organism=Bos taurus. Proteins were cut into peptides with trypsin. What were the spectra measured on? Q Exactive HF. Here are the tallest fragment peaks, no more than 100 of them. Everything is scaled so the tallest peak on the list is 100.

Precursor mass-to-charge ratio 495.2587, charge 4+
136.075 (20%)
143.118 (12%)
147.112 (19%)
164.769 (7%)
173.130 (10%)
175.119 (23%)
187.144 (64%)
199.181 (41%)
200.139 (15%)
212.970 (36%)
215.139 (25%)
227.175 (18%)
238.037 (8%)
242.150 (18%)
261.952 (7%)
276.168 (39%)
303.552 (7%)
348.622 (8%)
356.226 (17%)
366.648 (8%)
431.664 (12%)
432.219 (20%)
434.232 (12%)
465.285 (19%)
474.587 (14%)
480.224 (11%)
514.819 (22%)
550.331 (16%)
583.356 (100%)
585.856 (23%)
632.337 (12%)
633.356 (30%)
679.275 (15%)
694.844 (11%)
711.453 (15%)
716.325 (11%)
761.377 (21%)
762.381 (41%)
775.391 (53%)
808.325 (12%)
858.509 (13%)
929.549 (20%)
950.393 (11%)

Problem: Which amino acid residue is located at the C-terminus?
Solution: R = arginine.

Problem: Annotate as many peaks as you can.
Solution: 175.119 y1, 583.356 y5, 711.453 y6, 356.226 y6(2+), 858.509 y7, 929.549 y8, 465.285 y8(2+), 514.819 y9(2+), 550.331 y10(2+), 585.856 y11(2+), 679.275 b7, 808.325 b8, 950.393 b10, 431.664 b9-NH3(2+), 242.150 internal-AAV

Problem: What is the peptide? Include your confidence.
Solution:
1. GPHSDQGEAAVAFKPTPLR 99%

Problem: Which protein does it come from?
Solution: Epidermal growth factor receptor kinase substrate 8 (EPS8, A0A3Q1M2P8), residues 543 to 561.